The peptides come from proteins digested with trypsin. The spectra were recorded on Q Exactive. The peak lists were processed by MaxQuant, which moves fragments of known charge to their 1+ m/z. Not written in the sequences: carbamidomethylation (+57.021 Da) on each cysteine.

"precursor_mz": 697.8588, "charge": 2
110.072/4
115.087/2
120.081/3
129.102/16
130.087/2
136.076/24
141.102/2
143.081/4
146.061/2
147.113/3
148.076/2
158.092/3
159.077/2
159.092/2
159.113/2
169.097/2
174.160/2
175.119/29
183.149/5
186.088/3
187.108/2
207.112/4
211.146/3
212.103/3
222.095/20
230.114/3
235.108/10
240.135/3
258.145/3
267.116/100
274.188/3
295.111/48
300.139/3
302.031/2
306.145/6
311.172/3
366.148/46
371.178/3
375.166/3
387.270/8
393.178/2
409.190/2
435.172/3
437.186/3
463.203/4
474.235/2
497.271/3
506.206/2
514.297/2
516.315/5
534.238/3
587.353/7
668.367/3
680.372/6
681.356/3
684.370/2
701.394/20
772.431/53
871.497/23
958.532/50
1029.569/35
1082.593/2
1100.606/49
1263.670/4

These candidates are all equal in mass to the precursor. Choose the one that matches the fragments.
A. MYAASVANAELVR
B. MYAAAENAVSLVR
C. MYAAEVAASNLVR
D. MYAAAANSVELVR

Option: A; peptide: MYAASVANAELVR.

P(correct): 99%
Peak assignments:
- int(AA-CO), 115.09
- imm(Y), 136.08
- int(AA), 143.08
- y(1)-NH3, 158.09
- int(AS), 159.08
- int(SV-CO), 159.11
- int(SV-H2O), 169.10
- y(1), 175.12
- int(AN), 186.09
- int(SV), 187.11
- int(YA-CO), 207.11
- int(AAS-H2O), 212.10
- int(AAS), 230.11
- int(YA), 235.11
- int(ASV-H2O), 240.14
- int(ASV), 258.15
- a(2), 267.12
- y(2), 274.19
- b(2), 295.11
- int(YAA), 306.15
- b(3), 366.15
- y(3), 387.27
- int(YAAS), 393.18
- a(4), 409.19
- b(4), 437.19
- b(5)-H2O, 506.21
- y(4), 516.32
- y(5), 587.35
- y(6)-NH3, 684.37
- y(6), 701.39
- y(7), 772.43
- y(8), 871.50
- y(9), 958.53
- y(10), 1029.57
- y(11)-H2O, 1082.59
- y(11), 1100.61
- y(12), 1263.67